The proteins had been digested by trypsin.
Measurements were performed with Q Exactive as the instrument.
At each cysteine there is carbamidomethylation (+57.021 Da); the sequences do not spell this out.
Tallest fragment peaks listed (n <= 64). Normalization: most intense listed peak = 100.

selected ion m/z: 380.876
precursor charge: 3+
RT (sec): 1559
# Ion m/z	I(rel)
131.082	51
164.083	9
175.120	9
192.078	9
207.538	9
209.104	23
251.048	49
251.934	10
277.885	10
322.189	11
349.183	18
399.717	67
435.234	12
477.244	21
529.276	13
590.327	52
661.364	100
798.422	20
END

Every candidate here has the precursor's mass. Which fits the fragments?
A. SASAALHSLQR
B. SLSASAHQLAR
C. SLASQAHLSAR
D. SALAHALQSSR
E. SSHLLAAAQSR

SALAHALQSSR, listed as D. b and y ions with a match: 1 for A, 1 for B, 2 for C, 8 for D and 1 for E.

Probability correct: 99%
Assigned peaks:
* 131.08 = a2
* 175.12 = y1
* 209.10 = internal AH
* 322.19 = internal LAH
* 349.18 = y3
* 399.72 = y7(2+)
* 435.23 = y8(2+)
* 477.24 = y4
* 590.33 = y5
* 661.36 = y6
* 798.42 = y7